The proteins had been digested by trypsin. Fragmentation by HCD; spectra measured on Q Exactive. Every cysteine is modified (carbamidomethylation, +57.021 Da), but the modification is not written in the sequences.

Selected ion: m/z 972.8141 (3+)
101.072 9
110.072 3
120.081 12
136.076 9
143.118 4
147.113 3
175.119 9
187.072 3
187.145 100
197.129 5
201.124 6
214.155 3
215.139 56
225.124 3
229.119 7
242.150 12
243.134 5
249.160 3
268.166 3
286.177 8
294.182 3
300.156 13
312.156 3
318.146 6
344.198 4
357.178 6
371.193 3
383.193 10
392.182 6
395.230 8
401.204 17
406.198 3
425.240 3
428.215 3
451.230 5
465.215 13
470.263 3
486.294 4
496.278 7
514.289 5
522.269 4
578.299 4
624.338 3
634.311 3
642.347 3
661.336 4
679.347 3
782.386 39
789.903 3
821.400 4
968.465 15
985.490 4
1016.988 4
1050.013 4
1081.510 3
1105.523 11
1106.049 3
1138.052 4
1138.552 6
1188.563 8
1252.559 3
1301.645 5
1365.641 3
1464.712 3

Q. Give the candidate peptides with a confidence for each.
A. TLADLQLEYLDLYLM(+15.99)HWPYAFER [high]

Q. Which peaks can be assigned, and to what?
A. {"y1": 175.119, "y3": 451.230, "y4": 522.269, "y6": 782.386, "y7": 968.465, "y8": 1105.523, "y9": 1252.559, "y10": 1365.641, "y12^2+": 821.400, "y15^2+": 1016.988, "y16^2+": 1081.510, "y17^2+": 1138.052, "b2": 215.139, "b3": 286.177, "b4": 401.204, "b5": 514.289, "b6": 642.347, "y9-CH4SO": 1188.563, "y10-CH4SO": 1301.645, "y11-CH4SO": 1464.712, "y17-CH4SO^2+": 1106.049, "b2-H2O": 197.129, "b3-H2O": 268.166, "b4-H2O": 383.193, "b5-H2O": 496.278, "b6-H2O": 624.338, "a2": 187.145, "a5": 486.294, "int. AD": 187.072, "int. DL-CO": 201.124, "int. LQ-CO": 214.155, "int. LE-H2O": 225.124, "int. DL": 229.119, "int. LQ": 242.150, "int. LE": 243.134, "int. LAD": 300.156, "int. DLQ": 357.178, "int. QLE": 371.193, "int. YLD": 392.182, "int. LEY": 406.198, "int. ADLQ": 428.215, "int. DLQL": 470.263, "Q immonium": 101.072, "H immonium": 110.072, "F immonium": 120.081, "Y immonium": 136.076, "y17^2+ isotope": 1138.552}